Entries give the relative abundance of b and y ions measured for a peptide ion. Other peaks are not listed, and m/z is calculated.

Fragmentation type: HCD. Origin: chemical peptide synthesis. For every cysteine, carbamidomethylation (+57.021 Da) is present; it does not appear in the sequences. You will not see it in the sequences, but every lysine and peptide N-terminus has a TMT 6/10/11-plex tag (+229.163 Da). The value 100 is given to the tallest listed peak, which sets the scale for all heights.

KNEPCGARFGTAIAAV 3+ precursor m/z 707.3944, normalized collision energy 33
118.086: 47 = y1
189.123: 78 = y2
260.160: 12 = y3
294.218: 9 = b1(2+)
351.239: 12 = b2(2+)
415.760: 100 = b3(2+)
464.287: 6 = b4(2+)
544.302: 9 = b5(2+)
572.813: 3 = b6(2+)
587.428: 6 = b1
608.331: 6 = b7(2+)
686.382: 12 = b8(2+)
838.951: 16 = b11(2+)
874.469: 91 = b12(2+)
931.011: 81 = b13(2+)
966.530: 91 = b14(2+)
1002.048: 25 = b15(2+)
1033.579: 3 = y11
1193.609: 3 = y12
1290.662: 22 = y13

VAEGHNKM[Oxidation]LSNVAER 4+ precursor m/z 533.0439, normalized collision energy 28
362.203: 3 = b5(2+)
398.905: 3 = b7(3+)
447.917: 3 = b8(3+)
485.611: 3 = b9(3+)
534.286: 100 = y12(3+)

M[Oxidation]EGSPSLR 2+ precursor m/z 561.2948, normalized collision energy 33
175.119: 100 = y1
288.203: 5 = y2
377.206: 12 = b1
472.288: 16 = y4
506.248: 13 = b2
559.320: 3 = y5
563.270: 3 = b3
616.341: 38 = y6
650.302: 25 = b4
745.384: 23 = y7
834.386: 19 = b6
947.471: 9 = b7

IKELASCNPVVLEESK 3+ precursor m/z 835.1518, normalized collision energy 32
343.254: 2 = b1
350.760: 1 = b2(2+)
376.276: 10 = y1
415.281: 7 = b3(2+)
463.308: 22 = y2
471.823: 7 = b4(2+)
507.342: 9 = b5(2+)
550.858: 7 = b6(2+)
565.337: 5 = y8(2+)
592.350: 23 = y3
622.358: 2 = y9(2+)
630.873: 16 = b7(2+)
687.894: 100 = b8(2+)
700.512: 1 = b2
721.393: 32 = y4
736.421: 21 = b9(2+)
785.955: 45 = b10(2+)
834.477: 36 = y5
835.489: 74 = b11(2+)
892.031: 4 = b12(2+)
933.545: 25 = y6
942.639: 2 = b4
956.553: 2 = b13(2+)
1013.676: 3 = b5
1032.614: 4 = y7
1100.708: 2 = b6
1129.667: 9 = y8
1243.710: 1 = y9
1260.739: 1 = b7
1374.781: 7 = b8

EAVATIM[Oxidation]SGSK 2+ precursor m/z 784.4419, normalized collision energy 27
359.213: 56 = b1
376.276: 25 = y1
430.250: 53 = b2
463.308: 9 = y2
520.329: 23 = y3
529.318: 100 = b3
600.355: 60 = b4
607.361: 35 = y4
701.403: 40 = b5
754.397: 54 = y5
814.487: 47 = b6
867.481: 21 = y6
961.523: 13 = b7
968.528: 33 = y7
1039.566: 46 = y8
1048.555: 6 = b8
1138.634: 13 = y9
1192.608: 8 = b10
1209.671: 20 = y10